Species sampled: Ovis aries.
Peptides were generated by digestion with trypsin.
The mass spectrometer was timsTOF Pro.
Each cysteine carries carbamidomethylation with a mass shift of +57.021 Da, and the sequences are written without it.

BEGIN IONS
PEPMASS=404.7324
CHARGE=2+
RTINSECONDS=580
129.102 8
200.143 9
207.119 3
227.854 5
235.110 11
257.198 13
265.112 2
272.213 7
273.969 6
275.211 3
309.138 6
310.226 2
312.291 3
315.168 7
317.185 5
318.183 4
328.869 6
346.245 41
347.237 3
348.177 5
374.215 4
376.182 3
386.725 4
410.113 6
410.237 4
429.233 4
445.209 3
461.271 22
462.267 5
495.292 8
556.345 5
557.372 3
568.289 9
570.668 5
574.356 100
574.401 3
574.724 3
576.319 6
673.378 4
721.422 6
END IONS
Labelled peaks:
m/z 574.356: y5
m/z 346.245: y3
m/z 461.271: y4
m/z 257.198: y2-H2O
m/z 235.110: b2
m/z 129.102: y1-H2O
m/z 315.168: int(DAK)
m/z 721.422: y6
m/z 556.345: y5-H2O
m/z 445.209: b4-H2O
m/z 275.211: y2
ID: SFLDAKK (99%)
Mods: none | Molecular formula: C37H61N9O11 | Calculated mass: 807.4491 Da | Cleavages seen: 5 of 6 | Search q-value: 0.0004 | Neutral mass: 807.450 Da | Order taken from the database: none